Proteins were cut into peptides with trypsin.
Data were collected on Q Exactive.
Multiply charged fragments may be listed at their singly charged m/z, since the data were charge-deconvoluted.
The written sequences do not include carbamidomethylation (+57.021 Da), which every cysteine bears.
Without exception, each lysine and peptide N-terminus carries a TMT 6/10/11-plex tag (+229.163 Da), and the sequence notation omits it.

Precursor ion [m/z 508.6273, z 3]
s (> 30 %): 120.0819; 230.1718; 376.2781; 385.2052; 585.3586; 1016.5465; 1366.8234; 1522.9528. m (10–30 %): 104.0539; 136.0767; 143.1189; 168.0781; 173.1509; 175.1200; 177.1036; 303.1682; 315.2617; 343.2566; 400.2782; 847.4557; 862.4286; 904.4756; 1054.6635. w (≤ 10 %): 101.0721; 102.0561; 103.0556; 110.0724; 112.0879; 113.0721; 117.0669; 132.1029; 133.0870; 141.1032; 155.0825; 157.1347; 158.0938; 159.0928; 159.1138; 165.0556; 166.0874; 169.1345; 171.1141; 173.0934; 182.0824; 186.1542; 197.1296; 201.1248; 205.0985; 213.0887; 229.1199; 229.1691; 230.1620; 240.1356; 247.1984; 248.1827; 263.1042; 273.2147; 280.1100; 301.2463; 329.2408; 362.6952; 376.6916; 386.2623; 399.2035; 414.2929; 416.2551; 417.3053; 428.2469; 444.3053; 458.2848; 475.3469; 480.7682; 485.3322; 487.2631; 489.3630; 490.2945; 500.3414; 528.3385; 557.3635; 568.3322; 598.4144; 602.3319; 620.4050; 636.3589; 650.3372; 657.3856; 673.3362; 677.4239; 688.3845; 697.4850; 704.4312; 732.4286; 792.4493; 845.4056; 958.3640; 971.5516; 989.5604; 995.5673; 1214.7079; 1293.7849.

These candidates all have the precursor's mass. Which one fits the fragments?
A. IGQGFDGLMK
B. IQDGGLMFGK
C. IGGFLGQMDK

A, which is IGQGFDGLMK. Matching the b and y ions to the spectrum gives 11 for A, 2 for B and 3 for C.

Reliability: 0.99
Labelled peaks: 120.08 F immonium | 376.28 y1 | 230.17 whole tag | 585.36 b4 | 904.48 b7 | 343.26 b1 | 847.46 b6 | 400.28 b2 | 315.26 a1 | 104.05 M immonium | 677.42 y4 | 500.34 a3 | 704.43 a5 | 792.45 y5 | 528.34 b3 | 101.07 Q immonium | 568.33 b4-NH3 | 732.43 b5 | 620.41 y3 | 557.36 a4 | 490.29 y2-NH3